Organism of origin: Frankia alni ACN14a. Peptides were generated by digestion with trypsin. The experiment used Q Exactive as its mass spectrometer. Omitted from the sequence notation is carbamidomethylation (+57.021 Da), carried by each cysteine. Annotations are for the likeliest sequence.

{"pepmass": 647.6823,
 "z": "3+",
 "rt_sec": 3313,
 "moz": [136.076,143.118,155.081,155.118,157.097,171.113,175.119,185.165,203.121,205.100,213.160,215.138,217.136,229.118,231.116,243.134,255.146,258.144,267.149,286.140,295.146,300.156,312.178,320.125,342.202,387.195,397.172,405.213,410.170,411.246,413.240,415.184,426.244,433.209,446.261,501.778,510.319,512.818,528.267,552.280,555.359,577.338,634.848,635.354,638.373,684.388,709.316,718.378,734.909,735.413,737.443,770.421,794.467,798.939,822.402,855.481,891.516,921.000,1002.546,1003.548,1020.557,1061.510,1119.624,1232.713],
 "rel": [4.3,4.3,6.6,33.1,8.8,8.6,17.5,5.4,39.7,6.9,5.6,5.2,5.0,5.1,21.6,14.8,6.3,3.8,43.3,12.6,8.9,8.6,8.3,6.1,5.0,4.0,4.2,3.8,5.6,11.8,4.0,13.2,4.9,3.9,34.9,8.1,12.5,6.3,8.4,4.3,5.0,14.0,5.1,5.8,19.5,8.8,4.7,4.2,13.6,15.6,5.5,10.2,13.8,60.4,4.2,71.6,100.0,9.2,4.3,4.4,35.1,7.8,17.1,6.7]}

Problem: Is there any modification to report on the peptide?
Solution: No modifications to list.

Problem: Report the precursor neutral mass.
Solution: 1940.025 Da = 3 × (m/z − 1.00728).

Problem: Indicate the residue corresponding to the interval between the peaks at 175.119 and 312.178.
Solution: The gap amounts to 137.059; the matching residue is histidine (H) at residue mass 137.059.

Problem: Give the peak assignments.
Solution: 143.12 GL-CO internal | 155.08 PG internal | 157.10 GV internal | 171.11 GL internal | 175.12 y1+ | 185.17 LV-CO internal | 213.16 LV internal | 215.14 LE-CO internal | 229.12 VE internal | 243.13 LE internal | 267.15 a2+ | 286.14 DGL internal | 295.15 b2+ | 300.16 GLE internal | 312.18 y2+ | 320.13 FDG internal | 342.20 ELV internal | 410.17 b3+ | 411.25 y3+ | 413.24 GLEL internal | 415.18 DGLE internal | 433.21 FDGL internal | 446.26 y8++ | 501.78 y9-H2O++ | 510.32 y4+ | 638.37 y5+ | 709.32 b6+ | 737.44 y6+ | 794.47 y7+ | 822.40 b7+ | 891.52 y8+ | 1002.55 y9-H2O+ | 1003.55 y9-H2O+ isotope | 1020.56 y9+ | 1119.62 y10+ | 1232.71 y11+

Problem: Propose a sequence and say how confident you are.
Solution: FFDGLELVEPGVQVVHR (99%)

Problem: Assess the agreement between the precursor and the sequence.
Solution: The deviation from the calculated m/z of 647.6791 is +4.9 ppm.

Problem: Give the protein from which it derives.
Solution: Methyltransferase (FRAAL2957, Q0RLK3), residues 244 to 260.